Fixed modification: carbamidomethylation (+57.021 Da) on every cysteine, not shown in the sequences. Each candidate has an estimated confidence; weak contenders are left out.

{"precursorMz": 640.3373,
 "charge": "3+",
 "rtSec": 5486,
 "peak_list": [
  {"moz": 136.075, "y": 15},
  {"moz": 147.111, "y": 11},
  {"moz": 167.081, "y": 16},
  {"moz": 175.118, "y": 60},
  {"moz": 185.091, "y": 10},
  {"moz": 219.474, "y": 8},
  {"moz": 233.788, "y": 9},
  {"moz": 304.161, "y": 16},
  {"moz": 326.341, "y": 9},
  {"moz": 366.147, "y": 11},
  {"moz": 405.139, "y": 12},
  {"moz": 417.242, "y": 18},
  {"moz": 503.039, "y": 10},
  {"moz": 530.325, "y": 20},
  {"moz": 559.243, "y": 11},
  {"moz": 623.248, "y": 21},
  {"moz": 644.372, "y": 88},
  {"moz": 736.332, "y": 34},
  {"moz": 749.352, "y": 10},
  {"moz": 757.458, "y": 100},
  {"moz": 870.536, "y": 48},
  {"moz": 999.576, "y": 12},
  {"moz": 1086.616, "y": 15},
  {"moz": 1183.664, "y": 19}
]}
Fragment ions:
y1 +R 175.118
y2 +E 304.161
y3 +L 417.242
y4 +L 530.325
y5 +N 644.372
y6 +I 757.458
y7 +L 870.536
y8 +E 999.576
y9 +S 1086.616
y10 +P 1183.664
b3 +AFM[Oxidation] 366.147
b6 +AAD 623.248
b7 +L 736.332
int. PS-H2O 167.081
int. PS 185.091
int. M[Oxidation]AAD 405.139
Best match: AFM[Oxidation]AADLPSELINLLER, 99%
Modified residues: oxidation on M3 | Precursor mass error: +1.6 ppm | Share of listed intensity explained: 86% | Organism: Phaeodactylum tricornutum | Precursor neutral mass: 1917.990 Da | Order not shown by the fragments: A1-M3, A4-D6

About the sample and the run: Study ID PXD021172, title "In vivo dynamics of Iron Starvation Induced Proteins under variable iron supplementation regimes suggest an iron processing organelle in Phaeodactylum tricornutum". The sample derives from Phaeodactylum tricornutum. Conditions of this sample: material: cells. enzyme=trypsin. The peptides were measured on Q Exactive Plus.